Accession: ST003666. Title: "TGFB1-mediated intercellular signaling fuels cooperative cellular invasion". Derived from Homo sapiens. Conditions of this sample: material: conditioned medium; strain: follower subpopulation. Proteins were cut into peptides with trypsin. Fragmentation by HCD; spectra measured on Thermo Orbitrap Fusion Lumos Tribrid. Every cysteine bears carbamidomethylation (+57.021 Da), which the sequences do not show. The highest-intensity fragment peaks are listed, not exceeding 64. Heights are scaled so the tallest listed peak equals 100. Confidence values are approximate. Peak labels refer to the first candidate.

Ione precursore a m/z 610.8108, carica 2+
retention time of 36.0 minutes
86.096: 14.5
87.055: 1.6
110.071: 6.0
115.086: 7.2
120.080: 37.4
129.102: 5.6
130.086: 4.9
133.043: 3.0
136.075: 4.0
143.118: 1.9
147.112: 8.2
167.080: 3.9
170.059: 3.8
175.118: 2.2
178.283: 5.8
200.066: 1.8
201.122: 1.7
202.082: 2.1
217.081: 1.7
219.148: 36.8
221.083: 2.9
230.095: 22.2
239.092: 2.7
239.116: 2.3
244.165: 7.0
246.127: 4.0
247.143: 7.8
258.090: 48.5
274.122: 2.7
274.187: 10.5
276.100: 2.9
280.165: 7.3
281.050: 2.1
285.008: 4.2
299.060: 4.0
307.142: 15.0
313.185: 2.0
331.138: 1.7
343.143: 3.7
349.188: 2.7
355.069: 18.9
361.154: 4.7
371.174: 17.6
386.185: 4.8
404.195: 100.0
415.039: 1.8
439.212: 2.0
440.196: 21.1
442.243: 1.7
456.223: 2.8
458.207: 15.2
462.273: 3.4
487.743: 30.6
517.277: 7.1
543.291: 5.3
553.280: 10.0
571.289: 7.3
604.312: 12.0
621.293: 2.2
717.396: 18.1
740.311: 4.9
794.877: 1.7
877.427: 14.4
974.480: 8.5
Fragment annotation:
86.096  imm L/I
120.080  imm F
129.102  y1-18
130.086  y1-17
133.043  imm C(cam)
147.112  y1
201.122  internal LS
219.148  a2
230.095  internal PC-28
246.127  internal CL-28
247.143  b2
258.090  internal PC
274.122  internal CL
307.142  y2
343.143  internal CLS-18
361.154  internal CLS
371.174  internal PCL
386.185  y3-18
404.195  y3
439.212  y7^2
458.207  internal PCLS
487.743  y8^2
517.277  y4
571.289  internal PCLSI
604.312  y5
717.396  y6
877.427  y7
974.480  y8
Assignment: VFPCLSIPCK - 99%
Modified residues: only the fixed ones
Chemical formula: C55H89N13O14S2
Theoretical neutral mass: 1219.6093 Da
Mass error: -1.9 ppm
Backbone bonds with an ion: 8 of 9
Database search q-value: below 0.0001
From protein: Metalloproteinase inhibitor 1 (TIMP1, P01033)
Position in protein: 152-161
Taxon: Homo sapiens
Cleavage: one end was not made by the enzyme
Order not shown by the fragments: V1-F2